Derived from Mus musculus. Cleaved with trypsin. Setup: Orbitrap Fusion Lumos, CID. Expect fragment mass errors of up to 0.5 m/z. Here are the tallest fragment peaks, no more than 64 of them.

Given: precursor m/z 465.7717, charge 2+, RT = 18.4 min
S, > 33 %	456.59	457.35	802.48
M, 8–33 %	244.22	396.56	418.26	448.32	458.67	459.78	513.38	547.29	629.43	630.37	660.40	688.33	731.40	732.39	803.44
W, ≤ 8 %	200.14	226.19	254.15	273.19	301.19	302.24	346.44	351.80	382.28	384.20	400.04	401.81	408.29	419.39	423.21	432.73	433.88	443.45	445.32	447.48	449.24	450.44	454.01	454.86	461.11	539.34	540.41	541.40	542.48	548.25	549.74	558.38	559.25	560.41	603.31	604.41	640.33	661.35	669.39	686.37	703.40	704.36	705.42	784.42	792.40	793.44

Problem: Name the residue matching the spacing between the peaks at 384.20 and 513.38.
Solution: The gap equals 129.18 and corresponds to glutamate (E), which has a residue mass of 129.04.

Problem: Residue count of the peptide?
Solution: Residues: 9.

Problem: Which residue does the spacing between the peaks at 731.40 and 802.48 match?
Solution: They sit 71.08 apart, and that matches alanine (A) (residue mass 71.04).

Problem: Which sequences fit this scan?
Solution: KAALEGVSR
Posterior probability: 0.99

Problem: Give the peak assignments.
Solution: b_2 at 200.14, y_2-H2O at 244.22, b_3-NH3 at 254.15, b_4 at 384.20, y_4 at 418.26, y_4 13C at 419.39, precursor-H2O++ at 456.59, b_5 at 513.38, y_5 at 547.29, y_5 13C at 548.25, y_6 at 660.40, y_6 13C at 661.35, b_7 at 669.39, y_7 at 731.40, y_7 13C at 732.39, y_8-H2O at 784.42, y_8 at 802.48, y_8 13C at 803.44

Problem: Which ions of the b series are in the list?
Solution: b2, b4, b5 and b7.

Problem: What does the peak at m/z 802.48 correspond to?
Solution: Ion: y_8. m/z: 802.48. Corresponds to the last 8 residues (AALEGVSR), charge 1+.